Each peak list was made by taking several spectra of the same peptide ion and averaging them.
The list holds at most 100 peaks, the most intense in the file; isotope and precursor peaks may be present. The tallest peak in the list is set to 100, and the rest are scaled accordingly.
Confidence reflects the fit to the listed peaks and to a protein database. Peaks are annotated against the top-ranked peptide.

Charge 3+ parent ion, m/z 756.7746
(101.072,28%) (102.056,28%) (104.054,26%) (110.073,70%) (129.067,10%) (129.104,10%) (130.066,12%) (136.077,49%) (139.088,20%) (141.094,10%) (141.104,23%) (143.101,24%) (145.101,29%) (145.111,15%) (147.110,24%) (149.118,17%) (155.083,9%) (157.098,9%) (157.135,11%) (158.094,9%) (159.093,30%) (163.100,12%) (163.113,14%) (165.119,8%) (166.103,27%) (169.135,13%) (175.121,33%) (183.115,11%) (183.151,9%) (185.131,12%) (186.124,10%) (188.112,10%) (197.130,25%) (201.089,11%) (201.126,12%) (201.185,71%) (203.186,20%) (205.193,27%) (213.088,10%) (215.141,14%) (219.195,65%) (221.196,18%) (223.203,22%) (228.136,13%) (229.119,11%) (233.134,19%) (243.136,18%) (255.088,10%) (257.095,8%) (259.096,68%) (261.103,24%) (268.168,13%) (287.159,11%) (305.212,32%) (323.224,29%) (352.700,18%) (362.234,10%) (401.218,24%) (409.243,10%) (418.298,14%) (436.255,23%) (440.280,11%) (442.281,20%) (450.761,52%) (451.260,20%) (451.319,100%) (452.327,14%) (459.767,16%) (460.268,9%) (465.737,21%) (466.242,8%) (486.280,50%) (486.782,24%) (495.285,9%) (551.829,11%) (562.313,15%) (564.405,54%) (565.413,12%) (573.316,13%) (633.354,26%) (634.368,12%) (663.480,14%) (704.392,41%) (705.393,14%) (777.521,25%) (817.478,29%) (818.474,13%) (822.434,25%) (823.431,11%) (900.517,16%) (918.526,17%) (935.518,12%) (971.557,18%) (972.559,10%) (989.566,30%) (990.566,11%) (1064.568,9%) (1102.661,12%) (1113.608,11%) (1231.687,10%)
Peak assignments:
y1 451.319
y2 564.405
y3 663.480
y4 777.521
b1 362.234
b3 562.313
b4 633.354
b5 704.392
b6 817.478
b7 918.526
b8 989.566
b9 1102.661
b10 1231.687
b7-H2O 900.517
b8-H2O 971.557
Imm-E 102.056
Imm-M 104.054
intact tag 305.212
y1 isotope 452.327
y2 isotope 565.413
b4 isotope 634.368
b5 isotope 705.393
b6 isotope 818.474
b8-H2O isotope 972.559
b8 isotope 990.566
Top hit: [+304.2054]-GAEAALTALEM[+15.9949]INVLK[+304.2054] (confident)
Mods: an iTRAQ 8-plex tag on the N-terminus, oxidation on M11 and an iTRAQ 8-plex tag on K16
Elemental formula: C86[13C]14H174N24[15N]2O30S
Calculated monoisotopic mass: 2267.3020 Da
Share of listed intensity explained: 28%
Protein match: 6,7-dimethyl-8-ribityllumazine synthase (ribE, P61714)
Protein positions: 137-152
Organism: Escherichia coli
Order not shown by the fragments: A2-E3, M11-I12

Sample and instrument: The sample under study is from Escherichia coli. Fragmentation used: HCD.